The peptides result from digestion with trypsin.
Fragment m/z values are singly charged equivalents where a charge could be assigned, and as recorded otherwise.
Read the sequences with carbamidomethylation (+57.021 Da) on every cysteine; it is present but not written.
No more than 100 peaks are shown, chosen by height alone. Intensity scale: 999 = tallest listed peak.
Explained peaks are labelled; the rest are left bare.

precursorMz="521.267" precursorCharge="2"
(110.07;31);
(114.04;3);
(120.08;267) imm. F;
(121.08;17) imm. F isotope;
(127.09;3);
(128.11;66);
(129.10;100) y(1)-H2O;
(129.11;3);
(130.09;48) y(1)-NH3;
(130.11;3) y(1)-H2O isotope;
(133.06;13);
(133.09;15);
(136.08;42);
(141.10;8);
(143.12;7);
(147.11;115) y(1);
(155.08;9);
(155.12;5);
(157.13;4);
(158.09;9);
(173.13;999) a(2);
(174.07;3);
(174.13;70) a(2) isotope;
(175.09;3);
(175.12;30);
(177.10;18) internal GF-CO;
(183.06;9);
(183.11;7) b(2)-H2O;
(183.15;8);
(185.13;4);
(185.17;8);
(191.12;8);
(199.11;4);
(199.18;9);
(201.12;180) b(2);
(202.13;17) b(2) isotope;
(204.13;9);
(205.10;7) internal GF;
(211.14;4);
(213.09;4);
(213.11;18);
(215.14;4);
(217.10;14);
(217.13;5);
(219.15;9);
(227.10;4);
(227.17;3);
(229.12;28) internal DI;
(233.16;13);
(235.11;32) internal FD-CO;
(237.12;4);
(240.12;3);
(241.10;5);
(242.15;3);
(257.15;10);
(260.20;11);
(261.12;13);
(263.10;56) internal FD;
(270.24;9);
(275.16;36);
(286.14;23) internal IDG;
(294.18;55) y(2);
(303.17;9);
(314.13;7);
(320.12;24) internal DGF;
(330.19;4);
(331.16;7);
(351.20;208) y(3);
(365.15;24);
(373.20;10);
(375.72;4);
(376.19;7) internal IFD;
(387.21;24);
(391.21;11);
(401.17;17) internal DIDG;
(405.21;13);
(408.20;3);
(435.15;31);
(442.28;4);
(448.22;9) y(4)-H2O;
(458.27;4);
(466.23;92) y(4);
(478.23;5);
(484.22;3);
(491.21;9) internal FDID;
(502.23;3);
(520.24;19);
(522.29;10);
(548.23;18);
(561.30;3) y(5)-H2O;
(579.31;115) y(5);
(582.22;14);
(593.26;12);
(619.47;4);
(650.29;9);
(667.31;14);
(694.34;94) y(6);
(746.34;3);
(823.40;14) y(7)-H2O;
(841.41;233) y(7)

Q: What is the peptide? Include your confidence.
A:
  SIFDIDGFK (prob. 99%)

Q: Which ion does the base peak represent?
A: That's a(2) at m/z 173.13, in other words the first 2 residues (SI), charge 1+, minus CO.

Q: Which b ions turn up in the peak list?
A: b2.